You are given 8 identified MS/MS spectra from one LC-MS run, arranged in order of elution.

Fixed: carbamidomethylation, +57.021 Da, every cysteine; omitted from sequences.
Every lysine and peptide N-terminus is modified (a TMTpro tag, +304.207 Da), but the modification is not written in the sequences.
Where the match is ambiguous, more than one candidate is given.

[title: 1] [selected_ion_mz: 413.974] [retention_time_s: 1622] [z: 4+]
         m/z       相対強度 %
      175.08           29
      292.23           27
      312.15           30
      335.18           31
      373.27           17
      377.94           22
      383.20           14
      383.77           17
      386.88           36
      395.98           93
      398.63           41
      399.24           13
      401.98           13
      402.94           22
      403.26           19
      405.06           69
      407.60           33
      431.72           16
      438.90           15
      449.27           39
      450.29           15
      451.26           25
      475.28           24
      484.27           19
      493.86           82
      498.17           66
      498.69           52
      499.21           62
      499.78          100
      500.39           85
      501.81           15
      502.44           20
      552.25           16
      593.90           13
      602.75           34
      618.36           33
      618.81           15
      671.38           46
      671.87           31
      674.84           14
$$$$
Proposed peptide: IGNRPCTTHHR, probability 99%
From protein: ThiJ/PfpI family protein (KY5_7926c, A0A291QN69) | Protein positions: 155-165 | Cleavage: one end was not made by the enzyme
Fragment annotation: 175.08 y1; 312.15 y2; 449.27 y3; 618.36 y10^2; 475.28 b2; 373.27 b4^2; 501.81 b6^2; 552.25 b7^2; 602.75 b8^2; 671.38 b9^2; 493.86 b10^3; 593.90 b8-H2O^2; 450.29 y3 M+1

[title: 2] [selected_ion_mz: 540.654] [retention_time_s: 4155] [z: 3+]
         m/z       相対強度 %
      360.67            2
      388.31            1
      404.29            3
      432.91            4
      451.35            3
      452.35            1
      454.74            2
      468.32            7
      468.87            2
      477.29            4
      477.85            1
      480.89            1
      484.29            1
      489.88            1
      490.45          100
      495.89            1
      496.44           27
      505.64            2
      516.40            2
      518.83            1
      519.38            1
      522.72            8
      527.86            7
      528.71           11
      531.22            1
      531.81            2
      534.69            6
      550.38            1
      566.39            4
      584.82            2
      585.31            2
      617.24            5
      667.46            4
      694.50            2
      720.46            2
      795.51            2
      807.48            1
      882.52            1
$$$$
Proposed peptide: YILTSATKD, probability 90%
From protein: Nucleoside ABC transporter, periplasmic nucleoside-binding protein (KY5_5018, A0A291QET9) | Protein positions: 274-282 | Cleavage: one end was not made by the enzyme
Fragment annotation: 566.39 y2; 667.46 y3; 468.32 b1; 795.51 b4; 477.29 b6^2; 527.86 b7^2; 404.29 y5-H2O^2; 432.91 b5-H2O^2; 534.69 precursor-H2O^3

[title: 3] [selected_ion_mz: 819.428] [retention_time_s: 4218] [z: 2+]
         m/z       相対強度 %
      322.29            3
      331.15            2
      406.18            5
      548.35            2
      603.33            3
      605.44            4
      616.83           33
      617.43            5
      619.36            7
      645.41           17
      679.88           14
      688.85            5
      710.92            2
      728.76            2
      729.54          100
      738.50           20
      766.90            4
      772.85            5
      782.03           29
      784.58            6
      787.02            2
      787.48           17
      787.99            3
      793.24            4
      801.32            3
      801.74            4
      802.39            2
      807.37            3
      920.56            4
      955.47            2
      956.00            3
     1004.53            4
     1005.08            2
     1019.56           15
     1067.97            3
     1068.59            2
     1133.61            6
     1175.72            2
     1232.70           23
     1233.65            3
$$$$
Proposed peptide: EVGGCIVNVGSVSG, probability 90%
From protein: 3-oxoacyl-[acyl-carrier protein] reductase (KY5_7981c, A0A291QMR7) | Protein positions: 132-145 | Cleavage: one end was not made by the enzyme
Fragment annotation: 807.37 b5; 920.56 b6; 1019.56 b7; 1133.61 b8; 1232.70 b9; 331.15 y4-H2O; 1233.65 b9 M+1

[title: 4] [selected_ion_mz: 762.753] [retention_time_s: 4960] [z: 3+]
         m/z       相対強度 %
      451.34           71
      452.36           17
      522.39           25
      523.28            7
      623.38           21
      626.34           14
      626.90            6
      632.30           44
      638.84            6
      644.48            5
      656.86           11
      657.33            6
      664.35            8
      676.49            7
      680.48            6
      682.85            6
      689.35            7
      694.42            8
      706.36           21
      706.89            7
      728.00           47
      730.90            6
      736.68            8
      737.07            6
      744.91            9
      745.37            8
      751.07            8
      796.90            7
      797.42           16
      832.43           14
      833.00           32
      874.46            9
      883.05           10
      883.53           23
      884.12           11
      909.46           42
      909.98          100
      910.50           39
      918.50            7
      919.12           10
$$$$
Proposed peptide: EASAADPYAALDLATAK, probability 90%
From protein: Ribosome hibernation promoting factor (hpf, A0A291Q904) | Protein positions: 72-88 | Cleavage: one end was not made by the enzyme
Fragment annotation: 451.34 y1; 522.39 y2; 623.38 y3; 694.42 y4; 626.34 b10^2; 682.85 b11^2; 796.90 b13^2; 832.43 b14^2; 676.49 y4-H2O; 909.46 b16-H2O^2; 706.36 a5; 452.36 y1 M+1; 523.28 y2 M+1

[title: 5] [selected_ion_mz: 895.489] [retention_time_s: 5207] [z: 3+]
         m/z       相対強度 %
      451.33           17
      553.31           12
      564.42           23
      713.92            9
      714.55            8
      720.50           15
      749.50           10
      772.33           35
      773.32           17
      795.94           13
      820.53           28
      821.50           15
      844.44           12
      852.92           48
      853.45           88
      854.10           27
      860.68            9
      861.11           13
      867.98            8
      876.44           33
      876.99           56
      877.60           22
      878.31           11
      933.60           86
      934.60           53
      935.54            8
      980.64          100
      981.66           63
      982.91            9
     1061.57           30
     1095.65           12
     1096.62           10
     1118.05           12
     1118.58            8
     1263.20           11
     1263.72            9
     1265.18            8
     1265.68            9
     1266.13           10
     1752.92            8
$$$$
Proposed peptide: TFPVAIPGHSDYDPYGVLK, probability 99%
From protein: Oligopeptide ABC transporter, periplasmic oligopeptide-binding protein OppA (KY5_5630, A0A291QGG7) | Protein positions: 373-391 | Cleavage: one end was not made by the enzyme
Fragment annotation: 451.33 y1; 564.42 y2; 720.50 y4; 980.64 y6; 1095.65 y7; 876.44 y13^2; 553.31 b2; 749.50 b4; 820.53 b5; 933.60 b6; 713.92 b11^2; 852.92 b13^2; 982.91 b15^2; 1118.05 b18^2; 821.50 b5 M+1; 934.60 b6 M+1; 981.66 y6 M+1; 1096.62 y7 M+1

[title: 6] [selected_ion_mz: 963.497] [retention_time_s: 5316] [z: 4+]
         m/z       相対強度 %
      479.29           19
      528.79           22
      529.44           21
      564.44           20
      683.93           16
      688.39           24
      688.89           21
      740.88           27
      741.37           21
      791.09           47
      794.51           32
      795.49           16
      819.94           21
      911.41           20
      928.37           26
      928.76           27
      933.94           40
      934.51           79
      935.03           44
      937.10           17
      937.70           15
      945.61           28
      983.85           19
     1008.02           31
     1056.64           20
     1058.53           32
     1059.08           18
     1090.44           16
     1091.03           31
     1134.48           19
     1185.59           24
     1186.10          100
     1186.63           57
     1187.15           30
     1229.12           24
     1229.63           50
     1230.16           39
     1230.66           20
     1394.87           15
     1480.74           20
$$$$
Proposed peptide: NVYIYVSSYSPSATFPDCQPPHDGISVIK selected as M+1, probability 85%; else another sequence or form, probability 15%
From protein: Putative secreted protein (KY5_0950c, A0A291Q380) | Protein positions: 207-235
Fragment annotation: 564.44 y2; 683.93 y10^2; 933.94 y14^2; 1008.02 y15^2; 1058.53 y16^2; 1186.10 y19^2; 791.09 y19^3; 1229.12 y20^2; 819.94 y20^3; 794.51 b4; 479.29 b5^2; 1056.64 b6; 528.79 b6^2; 1480.74 b10; 740.88 b10^2; 795.49 b4 M+1

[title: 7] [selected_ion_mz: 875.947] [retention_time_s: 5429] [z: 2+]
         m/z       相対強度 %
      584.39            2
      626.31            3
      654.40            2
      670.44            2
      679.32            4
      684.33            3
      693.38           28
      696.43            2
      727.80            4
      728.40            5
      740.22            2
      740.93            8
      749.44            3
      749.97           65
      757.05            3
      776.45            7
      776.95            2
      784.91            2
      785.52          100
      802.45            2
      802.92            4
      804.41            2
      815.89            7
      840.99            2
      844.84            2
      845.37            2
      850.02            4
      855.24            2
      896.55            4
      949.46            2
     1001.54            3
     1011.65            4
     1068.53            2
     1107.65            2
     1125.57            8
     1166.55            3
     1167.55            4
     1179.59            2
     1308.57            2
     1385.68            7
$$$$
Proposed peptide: VEYSLDGGPYLAY, probability 90%
Cleavage: one end was not made by the enzyme
Fragment annotation: 626.31 y5; 696.43 b3; 896.55 b5; 1011.65 b6; 1068.53 b7; 1125.57 b8; 1385.68 b10; 679.32 b3-NH3; 1107.65 b8-H2O

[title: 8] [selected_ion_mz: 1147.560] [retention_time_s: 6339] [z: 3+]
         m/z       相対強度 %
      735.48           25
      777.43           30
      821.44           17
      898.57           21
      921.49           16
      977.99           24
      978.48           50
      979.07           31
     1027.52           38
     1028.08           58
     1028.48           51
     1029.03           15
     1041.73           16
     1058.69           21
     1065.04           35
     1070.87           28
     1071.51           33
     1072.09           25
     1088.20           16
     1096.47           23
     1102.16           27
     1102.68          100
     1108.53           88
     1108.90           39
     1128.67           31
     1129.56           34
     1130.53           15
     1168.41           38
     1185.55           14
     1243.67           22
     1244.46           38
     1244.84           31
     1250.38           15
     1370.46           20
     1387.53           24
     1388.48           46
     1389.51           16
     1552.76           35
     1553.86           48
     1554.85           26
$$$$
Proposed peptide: GILFYTEDPIVSSDIVSDPASCTFDSSLT, probability 90%
From protein: NAD-dependent glyceraldehyde-3-phosphate dehydrogenase (KY5_1871c, A0A291Q5A1) | Protein positions: 273-301 | Cleavage: one end was not made by the enzyme
Fragment annotation: 1185.55 y11; 1387.53 y13; 735.48 b4; 898.57 b5; 1243.67 b8; 1552.76 b11; 921.49 b14^2; 978.48 b15^2; 1027.52 b16^2; 1071.51 b17^2; 1128.67 b7 or b18^2

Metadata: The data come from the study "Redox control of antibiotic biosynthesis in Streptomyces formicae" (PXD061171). Species: Streptomyces formicae. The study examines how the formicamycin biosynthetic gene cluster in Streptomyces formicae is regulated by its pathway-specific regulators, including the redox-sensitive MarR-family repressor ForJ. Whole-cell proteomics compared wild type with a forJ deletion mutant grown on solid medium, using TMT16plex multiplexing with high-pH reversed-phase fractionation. Digestion: trypsin. Run on Orbitrap Eclipse, fragmented with CID. Fragment tolerance: 0.5 m/z.